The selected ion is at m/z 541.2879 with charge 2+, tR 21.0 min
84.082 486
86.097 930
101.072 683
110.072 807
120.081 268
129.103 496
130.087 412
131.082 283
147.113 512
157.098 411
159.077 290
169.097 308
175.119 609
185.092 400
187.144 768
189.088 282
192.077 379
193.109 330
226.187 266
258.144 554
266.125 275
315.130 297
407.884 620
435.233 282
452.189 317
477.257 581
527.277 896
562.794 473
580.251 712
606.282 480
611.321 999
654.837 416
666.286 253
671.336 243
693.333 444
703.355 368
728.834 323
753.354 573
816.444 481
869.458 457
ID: [Carbamidomethyl]-AHDAQLIEK [0.80]
Precursor neutral mass: 1080.561 Da
Peak identities:
84.082  imm K-NH3
86.097  imm L/I
101.072  a1
110.072  imm H
129.103  y1-H2O
130.087  y1-NH3
147.113  y1
258.144  y2-H2O
266.125  b2
315.130  DAQ internal
452.189  b4
477.257  y8 2+
580.251  b5
693.333  b6
816.444  y7

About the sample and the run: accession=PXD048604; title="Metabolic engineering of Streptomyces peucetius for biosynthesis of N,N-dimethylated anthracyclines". This sample is of Streptomyces peucetius subsp. caesius origin. The proteins had been digested by trypsin. Fragment spectra were generated by HCD and measured on Q Exactive HF.